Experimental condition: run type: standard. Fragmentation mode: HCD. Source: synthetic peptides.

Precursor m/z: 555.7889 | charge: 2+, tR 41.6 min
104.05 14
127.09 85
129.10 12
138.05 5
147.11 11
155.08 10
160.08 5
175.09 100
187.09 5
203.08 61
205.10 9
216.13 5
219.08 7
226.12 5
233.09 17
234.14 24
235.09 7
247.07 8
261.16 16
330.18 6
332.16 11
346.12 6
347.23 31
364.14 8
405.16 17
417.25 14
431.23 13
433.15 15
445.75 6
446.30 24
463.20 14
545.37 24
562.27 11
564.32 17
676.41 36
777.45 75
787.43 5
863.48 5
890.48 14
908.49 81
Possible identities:
1) AMMTMVVLSK (confidence 99%)
Theoretical neutral mass: 1109.5647 Da; Mass error: -1.3 ppm; Matched intensity: 72%; Order taken from the database: A1-M2
Fragment annotation: M immonium (104.05); y1-H2O (129.10); y1 (147.11); a2 (175.09); b2 (203.08); internal MT-CO (205.10); y2-H2O (216.13); internal MT (233.09); y2 (234.14); internal MVV (330.18); internal TMV (332.16); internal MMT-H2O (346.12); y3 (347.23); internal MMT (364.14); internal TMVV (431.23); y8-H2O++ (445.75); y4 (446.30); internal MTMV (463.20); y5 (545.37); y6 (676.41); y7 (777.45); y8-H2O (890.48); y8 (908.49)